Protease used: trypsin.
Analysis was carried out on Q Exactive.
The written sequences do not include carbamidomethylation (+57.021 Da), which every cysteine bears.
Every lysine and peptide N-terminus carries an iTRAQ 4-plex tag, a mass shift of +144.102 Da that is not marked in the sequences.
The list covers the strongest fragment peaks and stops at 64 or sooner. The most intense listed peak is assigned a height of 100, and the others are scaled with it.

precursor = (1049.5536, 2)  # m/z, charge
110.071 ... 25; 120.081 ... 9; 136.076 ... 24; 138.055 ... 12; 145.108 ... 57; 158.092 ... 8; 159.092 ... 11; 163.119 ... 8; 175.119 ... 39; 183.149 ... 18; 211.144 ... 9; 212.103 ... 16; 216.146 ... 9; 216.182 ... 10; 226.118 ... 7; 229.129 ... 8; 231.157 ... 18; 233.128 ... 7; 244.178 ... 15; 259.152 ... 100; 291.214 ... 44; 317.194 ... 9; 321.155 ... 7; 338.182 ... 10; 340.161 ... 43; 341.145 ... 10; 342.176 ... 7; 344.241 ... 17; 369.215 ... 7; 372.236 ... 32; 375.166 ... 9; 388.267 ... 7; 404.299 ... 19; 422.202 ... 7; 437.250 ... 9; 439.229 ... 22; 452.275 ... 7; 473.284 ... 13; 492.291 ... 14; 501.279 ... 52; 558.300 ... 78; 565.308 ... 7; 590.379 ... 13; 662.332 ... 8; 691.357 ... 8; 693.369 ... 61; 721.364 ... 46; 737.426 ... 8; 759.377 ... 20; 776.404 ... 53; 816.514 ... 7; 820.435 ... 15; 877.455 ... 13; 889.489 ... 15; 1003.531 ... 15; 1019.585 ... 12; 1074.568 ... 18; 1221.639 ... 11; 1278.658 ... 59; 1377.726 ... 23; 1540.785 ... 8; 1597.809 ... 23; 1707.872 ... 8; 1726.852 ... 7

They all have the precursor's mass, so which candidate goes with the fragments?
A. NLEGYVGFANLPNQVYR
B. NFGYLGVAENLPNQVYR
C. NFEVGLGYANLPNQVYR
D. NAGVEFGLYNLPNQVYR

Option A.

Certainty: probable
Identified fragments: 175.119 [y1], 338.182 [y2], 437.250 [y3], 565.308 [y4], 776.404 [y6], 889.489 [y7], 1003.531 [y8], 1074.568 [y9], 1221.639 [y10], 1278.658 [y11], 1377.726 [y12], 1540.785 [y13], 1597.809 [y14], 1726.852 [y15], 259.152 [b1], 372.236 [b2], 501.279 [b3], 558.300 [b4], 721.364 [b5], 820.435 [b6], 877.455 [b7], 158.092 [y1-17], 321.155 [y2-17], 759.377 [y6-17], 231.157 [a1], 344.241 [a2], 473.284 [a3], 693.369 [a5], 183.149 [LP-28 internal], 211.144 [LP internal], 212.103 [PN internal], 340.161 [PNQ internal], 342.176 [NQV internal], 439.229 [NLPN internal], 120.081 [immonium F], 136.076 [immonium Y], 145.108 [intact tag]